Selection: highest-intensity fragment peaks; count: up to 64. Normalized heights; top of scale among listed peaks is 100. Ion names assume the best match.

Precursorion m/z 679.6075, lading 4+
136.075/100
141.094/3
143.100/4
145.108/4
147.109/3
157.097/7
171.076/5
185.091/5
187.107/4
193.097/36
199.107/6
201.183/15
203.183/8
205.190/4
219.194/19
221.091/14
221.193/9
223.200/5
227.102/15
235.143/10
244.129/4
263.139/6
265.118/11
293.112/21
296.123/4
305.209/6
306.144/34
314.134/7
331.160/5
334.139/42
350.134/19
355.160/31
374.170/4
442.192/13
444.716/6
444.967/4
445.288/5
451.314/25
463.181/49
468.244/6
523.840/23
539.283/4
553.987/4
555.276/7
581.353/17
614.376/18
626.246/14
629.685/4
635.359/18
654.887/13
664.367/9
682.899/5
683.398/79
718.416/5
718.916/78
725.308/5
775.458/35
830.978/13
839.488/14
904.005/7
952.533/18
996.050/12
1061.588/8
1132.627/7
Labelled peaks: y1 +K(itraq8) = 451.31; y2 +Y = 614.38; y3^2 +K(itraq8) = 523.84; y4^2 +D = 581.35; y5^2 +F = 654.89; y6^2 +G = 683.40; y7^2 +A = 718.92; y8^2 +L = 775.46; y9^2 +Q = 839.49; y10^2 +E = 904.01; y11^2 +P = 952.53; y11^3 = 635.36; y12^2 +S = 996.05; y12^3 = 664.37; b2 +(ac)-AG = 171.08; b3 +Y = 334.14; b4 +E = 463.18; b5 +Y = 626.25; b6 +V = 725.31; y9-NH3^2 = 830.98; a3 = 306.14; internal SP-CO = 157.10; internal SP = 185.09; internal VS = 187.11; internal GY-CO = 193.10; internal PE-CO = 199.11; internal GY = 221.09; internal PE = 227.10; internal YV-CO = 235.14; internal YV = 263.14; internal YE-CO = 265.12; internal YE = 293.11; internal SPE-H2O = 296.12; internal SPE = 314.13; internal GYE = 350.13; internal PEQ = 355.16; internal SPEQ = 442.19; internal PEQL = 468.24; internal PEQLA = 539.28; immonium Y = 136.08; whole tag = 305.21
Proposed peptide: (ac)-AGYEYVSPEQLAGFDK(itraq8)YK(itraq8)
Reliability: 0.99
Other possibilities: -
Molecular formula: C112[13C]14H187N27[15N]2O37; Monoisotopic mass: 2714.4053 Da; Share of listed intensity explained: 86%; Measured neutral mass: 2714.401 Da

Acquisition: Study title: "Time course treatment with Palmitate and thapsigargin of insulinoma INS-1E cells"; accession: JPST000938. Material from Rattus rattus was analysed. The sample: material: INS-1E insulinoma cells; strain: INS-1E. Cleavage enzyme: trypsin. Instrument: LTQ Orbitrap Velos (fragmentation by HCD).